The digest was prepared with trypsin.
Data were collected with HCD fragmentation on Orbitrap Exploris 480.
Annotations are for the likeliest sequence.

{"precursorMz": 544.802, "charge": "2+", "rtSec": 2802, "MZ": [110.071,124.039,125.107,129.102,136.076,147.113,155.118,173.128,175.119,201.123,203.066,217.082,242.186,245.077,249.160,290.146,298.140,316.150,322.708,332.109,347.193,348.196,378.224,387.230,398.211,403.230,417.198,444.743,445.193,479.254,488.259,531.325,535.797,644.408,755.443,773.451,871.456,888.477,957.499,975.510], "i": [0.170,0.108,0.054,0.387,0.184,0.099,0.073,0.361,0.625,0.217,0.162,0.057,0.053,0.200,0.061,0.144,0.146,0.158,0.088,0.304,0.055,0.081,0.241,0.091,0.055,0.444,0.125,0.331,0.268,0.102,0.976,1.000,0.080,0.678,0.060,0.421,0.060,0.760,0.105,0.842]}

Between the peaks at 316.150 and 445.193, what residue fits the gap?
Observed difference: 129.043. Matching residue: glutamate (E). Residue mass: 129.043.

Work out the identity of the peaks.
175.119 = y1 +R, 290.146 = y2 +D, 403.230 = y3 +L, 531.325 = y4 +K, 644.408 = y5 +I, 322.708 = y5++, 773.451 = y6 +E, 387.230 = y6++, 888.477 = y7 +D, 444.743 = y7++, 975.510 = y8 +S, 488.259 = y8++, 201.123 = b2 +LS, 316.150 = b3 +D, 445.193 = b4 +E, 755.443 = y6-H2O, 378.224 = y6-H2O++, 871.456 = y7-NH3, 957.499 = y8-H2O, 479.254 = y8-H2O++, 298.140 = b3-H2O, 173.128 = a2, 417.198 = a4, 535.797 = precursor-H2O++, 203.066 = internal SD, 217.082 = internal DE-CO, 242.186 = internal IK, 245.077 = internal DE, 332.109 = internal SDE

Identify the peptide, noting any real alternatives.
1. LSDEIKLDR: 99%